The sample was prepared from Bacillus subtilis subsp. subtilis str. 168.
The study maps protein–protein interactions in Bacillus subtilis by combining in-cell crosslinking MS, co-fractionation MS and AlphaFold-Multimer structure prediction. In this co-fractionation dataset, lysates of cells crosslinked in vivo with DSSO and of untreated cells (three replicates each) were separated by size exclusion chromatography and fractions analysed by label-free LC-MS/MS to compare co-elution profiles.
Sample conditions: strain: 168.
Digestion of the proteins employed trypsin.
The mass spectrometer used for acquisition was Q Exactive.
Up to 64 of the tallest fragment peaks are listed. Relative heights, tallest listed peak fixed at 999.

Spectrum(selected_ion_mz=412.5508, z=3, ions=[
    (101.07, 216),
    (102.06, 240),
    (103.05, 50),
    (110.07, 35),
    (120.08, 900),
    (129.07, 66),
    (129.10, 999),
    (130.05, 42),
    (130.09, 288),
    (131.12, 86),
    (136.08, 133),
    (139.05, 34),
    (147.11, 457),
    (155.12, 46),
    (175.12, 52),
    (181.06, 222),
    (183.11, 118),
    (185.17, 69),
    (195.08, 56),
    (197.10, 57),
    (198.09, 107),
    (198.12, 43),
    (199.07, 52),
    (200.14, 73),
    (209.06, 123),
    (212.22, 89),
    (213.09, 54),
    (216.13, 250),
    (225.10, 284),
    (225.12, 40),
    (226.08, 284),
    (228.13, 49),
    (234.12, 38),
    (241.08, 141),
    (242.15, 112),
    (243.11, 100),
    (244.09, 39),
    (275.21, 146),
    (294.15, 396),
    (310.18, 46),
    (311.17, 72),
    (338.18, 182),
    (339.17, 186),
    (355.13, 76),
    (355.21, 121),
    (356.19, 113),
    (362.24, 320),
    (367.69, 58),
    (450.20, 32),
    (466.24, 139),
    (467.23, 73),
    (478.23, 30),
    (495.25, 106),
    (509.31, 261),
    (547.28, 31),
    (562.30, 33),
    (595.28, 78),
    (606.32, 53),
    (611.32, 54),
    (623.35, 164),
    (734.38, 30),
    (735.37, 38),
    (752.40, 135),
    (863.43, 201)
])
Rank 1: QNLQENFSKK
ID confidence: 0.99
PTMs: none
Theoretical neutral mass: 1234.6306 Da
Error: -0.0 ppm
Share of listed intensity explained: 70%
Cleavages seen: 8 of 9
From protein: Glycine--tRNA ligase beta subunit (glyS, P54381)
Location: 611-620
Protein's organism: Bacillus subtilis
Observed mass: 1234.631 Da
Residues the ladder does not order: Q1-N2
What each peak is: 101.07 -> a1; 102.06 -> imm. E; 120.08 -> imm. F; 129.10 -> y1-H2O; 130.09 -> y1-NH3; 147.11 -> y1; 198.12 -> internal-SK-H2O; 200.14 -> internal-NL-CO; 216.13 -> internal-SK; 225.10 -> b2-H2O; 226.08 -> b2-NH3; 228.13 -> internal-NL; 242.15 -> internal-LQ; 243.11 -> b2; 244.09 -> internal-EN; 275.21 -> y2; 338.18 -> b3-H2O; 339.17 -> b3-NH3; 356.19 -> b3; 362.24 -> y3; 367.69 -> y6-H2O++; 466.24 -> b4-H2O; 509.31 -> y4; 595.28 -> b5-H2O; 606.32 -> y5-NH3; 623.35 -> y5; 734.38 -> y6-H2O; 735.37 -> y6-NH3; 752.40 -> y6; 863.43 -> y7-NH3